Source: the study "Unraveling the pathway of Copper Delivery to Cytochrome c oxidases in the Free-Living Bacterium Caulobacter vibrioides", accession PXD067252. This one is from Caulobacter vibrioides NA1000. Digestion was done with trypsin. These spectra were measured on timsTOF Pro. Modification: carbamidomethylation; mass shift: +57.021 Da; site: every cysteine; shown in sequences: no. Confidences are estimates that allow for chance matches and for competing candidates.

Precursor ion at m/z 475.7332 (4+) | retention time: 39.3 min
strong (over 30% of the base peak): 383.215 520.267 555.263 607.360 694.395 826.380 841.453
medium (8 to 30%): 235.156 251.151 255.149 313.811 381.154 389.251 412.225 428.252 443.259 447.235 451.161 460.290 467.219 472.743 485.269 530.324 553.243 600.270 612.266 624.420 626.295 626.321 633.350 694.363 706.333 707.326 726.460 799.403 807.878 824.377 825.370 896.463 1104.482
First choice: VWLFLHTDDFAGDHAR
Probability correct: 90%
Lower-ranked matches: none found
Mods: none
Elemental formula: C88H122N24O24
Bond coverage: 5 of 15
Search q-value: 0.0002
From protein: Glyoxalase family protein (CCNA_02101, A0A0H3C868)
Residues: 75-90
Taxon: Caulobacter vibrioides
Neutral mass: 1898.904 Da
Marked peaks:
381.154: internal AGDH
383.215: y3
447.235: internal WLF
555.263: y5
612.266: y11-H2O++
626.295: y6
807.878: y14++
1104.482: y10